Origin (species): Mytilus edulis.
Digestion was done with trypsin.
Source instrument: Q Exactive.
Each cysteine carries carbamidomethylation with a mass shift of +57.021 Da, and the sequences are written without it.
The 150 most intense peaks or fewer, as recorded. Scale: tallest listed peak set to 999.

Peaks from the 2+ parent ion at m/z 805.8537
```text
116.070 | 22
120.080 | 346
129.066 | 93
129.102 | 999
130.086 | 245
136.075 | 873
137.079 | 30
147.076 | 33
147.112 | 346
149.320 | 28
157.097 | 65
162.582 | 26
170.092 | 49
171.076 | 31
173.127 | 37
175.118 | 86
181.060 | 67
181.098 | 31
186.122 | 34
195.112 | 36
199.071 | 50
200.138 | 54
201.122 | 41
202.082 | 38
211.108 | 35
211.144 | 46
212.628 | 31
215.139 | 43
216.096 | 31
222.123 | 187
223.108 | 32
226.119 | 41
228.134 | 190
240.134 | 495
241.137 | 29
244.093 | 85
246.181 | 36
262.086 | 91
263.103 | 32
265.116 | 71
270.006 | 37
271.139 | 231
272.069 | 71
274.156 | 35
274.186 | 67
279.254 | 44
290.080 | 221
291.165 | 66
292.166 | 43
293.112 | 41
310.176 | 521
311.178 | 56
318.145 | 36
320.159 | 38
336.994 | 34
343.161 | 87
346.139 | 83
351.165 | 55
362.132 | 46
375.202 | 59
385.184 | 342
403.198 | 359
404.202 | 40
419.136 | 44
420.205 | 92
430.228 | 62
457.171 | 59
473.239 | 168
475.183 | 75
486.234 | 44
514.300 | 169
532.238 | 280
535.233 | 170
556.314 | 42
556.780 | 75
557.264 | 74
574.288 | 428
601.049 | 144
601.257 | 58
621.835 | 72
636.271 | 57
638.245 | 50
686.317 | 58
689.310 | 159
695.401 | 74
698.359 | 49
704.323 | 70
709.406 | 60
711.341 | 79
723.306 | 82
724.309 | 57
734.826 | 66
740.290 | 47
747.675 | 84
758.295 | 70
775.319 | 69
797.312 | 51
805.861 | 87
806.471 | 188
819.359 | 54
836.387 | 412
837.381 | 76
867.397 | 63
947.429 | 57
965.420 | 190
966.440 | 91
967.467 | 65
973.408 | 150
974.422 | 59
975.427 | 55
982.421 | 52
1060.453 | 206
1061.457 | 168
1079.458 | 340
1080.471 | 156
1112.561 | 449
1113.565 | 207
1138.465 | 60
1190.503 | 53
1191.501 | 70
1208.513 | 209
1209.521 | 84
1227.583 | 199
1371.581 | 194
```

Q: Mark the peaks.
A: 120.080 -> imm(F) | 129.102 -> y1-18 | 130.086 -> y1-17 | 136.075 -> imm(Y) | 137.079 -> imm(Y) iso1 | 147.112 -> y1 | 216.096 -> int(EN-28) | 222.123 -> b2-18 | 223.108 -> b2-17 | 240.134 -> b2 | 241.137 -> b2 iso1 | 244.093 -> int(EN) | 263.103 -> int(FD) | 265.116 -> int(TY) | 292.166 -> y2-18 | 293.112 -> int(YE) | 310.176 -> y2 | 311.178 -> y2 iso1 | 375.202 -> a3 | 385.184 -> b3-18 | 403.198 -> b3 | 404.202 -> b3 iso1 | 473.239 -> y3 | 532.238 -> b4 | 557.264 -> y4-17 | 574.288 -> y4 | 689.310 -> y5 | 758.295 -> b6-17 | 775.319 -> b6 | 819.359 -> y6-17 | 836.387 -> y6 | 947.429 -> y7-18 | 965.420 -> y7 | 1079.458 -> y8 | 1080.471 -> y8 iso1 | 1138.465 -> b9 | 1190.503 -> y9-18 | 1191.501 -> y9-17 | 1208.513 -> y9 | 1209.521 -> y9 iso1 | 1371.581 -> y10

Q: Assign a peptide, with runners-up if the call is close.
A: [Gln->pyro-Glu]-QKYENEFDTYYK, 99%

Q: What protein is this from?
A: LMAN1 (MEDL_54043, A0A8S3U7N4), residues 263 to 274.

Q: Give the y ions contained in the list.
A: y1, y2, y3, y4, y5, y6, y7, y8, y9 and y10.

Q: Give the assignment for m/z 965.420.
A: m/z 965.420, ion y7, the last 7 residues (EFDTYYK), charge 1+.

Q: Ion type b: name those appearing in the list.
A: b2, b3, b4, b6 and b9.